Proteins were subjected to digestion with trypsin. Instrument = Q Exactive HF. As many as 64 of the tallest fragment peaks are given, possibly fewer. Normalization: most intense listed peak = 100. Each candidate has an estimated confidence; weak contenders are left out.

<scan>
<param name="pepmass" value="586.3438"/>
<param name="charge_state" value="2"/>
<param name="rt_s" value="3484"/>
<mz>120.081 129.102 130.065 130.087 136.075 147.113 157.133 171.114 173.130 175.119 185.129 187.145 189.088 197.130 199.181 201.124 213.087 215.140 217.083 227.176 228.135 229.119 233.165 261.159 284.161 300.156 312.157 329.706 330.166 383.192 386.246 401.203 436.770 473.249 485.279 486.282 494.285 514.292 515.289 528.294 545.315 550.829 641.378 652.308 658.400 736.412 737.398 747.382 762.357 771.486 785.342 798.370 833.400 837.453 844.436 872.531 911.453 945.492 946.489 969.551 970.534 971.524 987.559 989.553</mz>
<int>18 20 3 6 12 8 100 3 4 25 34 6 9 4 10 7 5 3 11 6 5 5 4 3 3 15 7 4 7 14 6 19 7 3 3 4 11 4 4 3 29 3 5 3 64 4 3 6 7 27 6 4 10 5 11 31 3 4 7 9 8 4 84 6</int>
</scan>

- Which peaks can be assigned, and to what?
  * 175.119 = y1 +R
* 545.315 = y4 +NQK
* 658.400 = y5 +I
* 329.706 = y5++
* 771.486 = y6 +I
* 386.246 = y6++
* 872.531 = y7 +T
* 436.770 = y7++
* 987.559 = y8 +D
* 494.285 = y8++
* 550.829 = y9++ +I
* 185.129 = b2 +AI
* 300.156 = b3 +D
* 401.203 = b4 +T
* 514.292 = b5 +I
* 528.294 = y4-NH3
* 641.378 = y5-NH3
* 969.551 = y8-H2O
* 970.534 = y8-NH3
* 485.279 = y8-H2O++
* 383.192 = b4-H2O
* 157.133 = a2
* 187.145 = internal TI-CO
* 189.088 = internal DT-CO
* 197.130 = internal TI-H2O
* 199.181 = internal II-CO
* 201.124 = internal ID-CO
* 215.140 = internal TI
* 217.083 = internal DT
* 227.176 = internal II
* 228.135 = internal IN
* 229.119 = internal ID
* 312.157 = internal IDT-H2O
* 330.166 = internal IDT

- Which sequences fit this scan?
  1. AIDTIINQKR - very high, 99%

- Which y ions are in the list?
  y1, y4, y5, y6, y7, y8 and y9.

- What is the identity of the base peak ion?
  m/z 157.133, ion a2, the first 2 residues (AI), charge 1+, minus CO.

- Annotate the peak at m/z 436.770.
  mz=436.770; ion=y7++; description=the last 7 residues (TIINQKR), charge 2+

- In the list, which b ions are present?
  b2, b3, b4 and b5.